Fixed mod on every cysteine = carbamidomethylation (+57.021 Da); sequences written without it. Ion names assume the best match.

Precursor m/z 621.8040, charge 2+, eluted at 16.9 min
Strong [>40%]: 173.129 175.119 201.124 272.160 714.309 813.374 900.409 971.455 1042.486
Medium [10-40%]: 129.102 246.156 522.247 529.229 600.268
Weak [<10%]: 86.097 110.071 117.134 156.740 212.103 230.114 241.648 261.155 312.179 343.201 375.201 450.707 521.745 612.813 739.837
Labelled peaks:
  86.097 immonium L/I
  110.071 immonium H
  173.129 a2+
  175.119 y1+
  201.124 b2+
  212.103 int AAS-H2O
  230.114 int AAS
  272.160 b3+
  312.179 y2+
  343.201 b4+
  450.707 y8++
  521.745 y10++
  522.247 y10++ isotope
  529.229 y4+
  600.268 y5+
  714.309 y6+
  813.374 y7+
  900.409 y8+
  971.455 y9+
  1042.486 y10+
Shortlist:
* SLAASVNAGCHR (prob. 0.99)
Modified residues: only the fixed ones
Formula: C49H83N19O17S
Calculated monoisotopic mass: 1241.5935 Da
Precursor mass error: -0.0 ppm
Matched intensity: 88%
Cleavages seen: 9 of 11
Protein match: MoxR-like regulatory protein (FRAAL6439, Q0RBW8)
Protein's organism: Frankia alni

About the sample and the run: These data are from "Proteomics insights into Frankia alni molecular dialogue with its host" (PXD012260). The sample derives from Frankia alni ACN14a. Conditions of this sample: strain: ACN14a. Proteins were digested with trypsin. Acquired on Q Exactive.